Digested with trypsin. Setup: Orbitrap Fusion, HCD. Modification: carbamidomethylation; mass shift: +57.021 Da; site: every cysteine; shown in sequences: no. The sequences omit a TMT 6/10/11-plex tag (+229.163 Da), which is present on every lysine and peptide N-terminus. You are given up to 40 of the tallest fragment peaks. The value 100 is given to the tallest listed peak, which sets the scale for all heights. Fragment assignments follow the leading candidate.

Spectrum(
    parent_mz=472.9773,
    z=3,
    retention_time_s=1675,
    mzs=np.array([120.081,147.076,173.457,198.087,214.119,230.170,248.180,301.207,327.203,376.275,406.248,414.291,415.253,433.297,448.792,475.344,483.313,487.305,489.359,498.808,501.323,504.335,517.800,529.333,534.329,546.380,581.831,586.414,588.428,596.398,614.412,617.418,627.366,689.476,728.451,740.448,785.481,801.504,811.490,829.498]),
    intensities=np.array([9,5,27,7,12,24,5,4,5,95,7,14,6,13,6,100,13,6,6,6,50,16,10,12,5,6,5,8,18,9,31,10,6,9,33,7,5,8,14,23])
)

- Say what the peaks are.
  y1 +K (376.28), y2 +V (475.34), y3 +L (588.43), y4 +T (689.48), b1 +A (301.21), b2 +L (414.29), b3 +S (501.32), b4 +I (614.41), b5 +N (728.45), b6 +T (829.50), b3-H2O (483.31), b4-H2O (596.40), b6-H2O (811.49), a4 (586.41), a6 (801.50), tag ion (230.17)

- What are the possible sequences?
  ALSINTLVK (99%)